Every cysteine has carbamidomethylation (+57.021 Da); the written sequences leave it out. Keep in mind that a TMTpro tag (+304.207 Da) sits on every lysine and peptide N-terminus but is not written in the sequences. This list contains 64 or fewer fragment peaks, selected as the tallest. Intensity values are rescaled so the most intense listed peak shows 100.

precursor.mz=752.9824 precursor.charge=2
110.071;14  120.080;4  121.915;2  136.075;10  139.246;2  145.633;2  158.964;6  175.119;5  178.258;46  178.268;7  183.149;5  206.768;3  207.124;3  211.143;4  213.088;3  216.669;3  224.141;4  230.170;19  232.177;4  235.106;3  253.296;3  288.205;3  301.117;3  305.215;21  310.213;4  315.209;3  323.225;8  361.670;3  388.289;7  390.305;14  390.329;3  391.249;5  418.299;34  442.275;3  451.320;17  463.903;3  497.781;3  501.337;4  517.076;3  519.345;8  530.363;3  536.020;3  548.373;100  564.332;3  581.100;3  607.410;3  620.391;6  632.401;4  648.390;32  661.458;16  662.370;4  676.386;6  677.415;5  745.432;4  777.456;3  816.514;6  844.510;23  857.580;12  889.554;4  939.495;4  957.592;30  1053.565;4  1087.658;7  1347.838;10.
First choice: LTEPVIPK
Probability correct: 99%
Elemental formula: C58[13C]14H123N11[15N]4O18; Monoisotopic mass: 1503.9522 Da; Mass error: -1.3 ppm; Intensity explained: 57%; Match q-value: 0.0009; Species: Mus musculus; Precursor neutral mass: 1503.950 Da; Residues whose order the peaks leave open: P4-V5
Ion assignments: 183.149 [int IP-CO], 211.143 [int IP], 305.215 [intact tag], 310.213 [int PVI], 390.305 [a1], 418.299 [b1], 451.320 [y1], 501.337 [b2-H2O], 519.345 [b2], 530.363 [y2-H2O], 548.373 [y2], 620.391 [a3], 648.390 [b3], 661.458 [y3], 816.514 [a5], 844.510 [b5], 857.580 [y5], 957.592 [b6]

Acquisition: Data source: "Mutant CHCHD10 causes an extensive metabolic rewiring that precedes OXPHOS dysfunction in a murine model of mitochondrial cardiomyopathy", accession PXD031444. The sample material stems from Mus musculus. Heart tissue was minced, homogenized and lysed in 9 M urea, 50 mM Tris pH 8 with phosphatase and protease inhibitors. LC-MS/MS was run on an Orbitrap Fusion Lumos. Conditions of this sample: material: heart. The peptides come from proteins digested with trypsin. Spectra from Orbitrap Fusion Lumos, fragmentation method HCD.